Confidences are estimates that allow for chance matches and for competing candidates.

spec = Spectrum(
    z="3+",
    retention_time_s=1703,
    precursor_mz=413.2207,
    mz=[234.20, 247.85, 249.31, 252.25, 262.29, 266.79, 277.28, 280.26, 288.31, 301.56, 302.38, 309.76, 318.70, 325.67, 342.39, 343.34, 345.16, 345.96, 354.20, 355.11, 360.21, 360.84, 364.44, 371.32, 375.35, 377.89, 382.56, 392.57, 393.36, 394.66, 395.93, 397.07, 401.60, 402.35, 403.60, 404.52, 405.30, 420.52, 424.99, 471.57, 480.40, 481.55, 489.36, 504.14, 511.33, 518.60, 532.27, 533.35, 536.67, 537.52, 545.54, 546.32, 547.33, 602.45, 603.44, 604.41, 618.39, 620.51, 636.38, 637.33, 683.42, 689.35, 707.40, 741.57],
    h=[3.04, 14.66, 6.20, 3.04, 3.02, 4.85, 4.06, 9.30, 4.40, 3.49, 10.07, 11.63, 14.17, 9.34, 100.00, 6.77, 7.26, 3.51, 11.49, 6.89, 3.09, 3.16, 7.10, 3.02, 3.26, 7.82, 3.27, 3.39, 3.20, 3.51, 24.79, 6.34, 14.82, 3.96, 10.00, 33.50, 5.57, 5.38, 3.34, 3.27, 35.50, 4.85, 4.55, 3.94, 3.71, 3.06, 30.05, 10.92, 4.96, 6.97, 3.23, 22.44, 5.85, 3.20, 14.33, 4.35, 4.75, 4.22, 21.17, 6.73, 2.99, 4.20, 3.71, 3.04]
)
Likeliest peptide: KQIYSVDQTR
Match confidence: less likely
Alternatives: none
Assignments:
309.76 → y5^2
342.39 → a3
404.52 → y3
532.27 → b9^2
546.32 → y9-H2O^2
618.39 → y5

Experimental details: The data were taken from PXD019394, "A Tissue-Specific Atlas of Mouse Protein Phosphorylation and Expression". The sample derives from Mus musculus. Recorded for this sample: run type: fraction series; material: brain; extract: whole proteome, in-gel tryptic digest; fraction: 10. Proteolytic enzyme: trypsin. Data were collected with CID fragmentation on LTQ Orbitrap. Expect fragment mass errors of up to 0.5 m/z.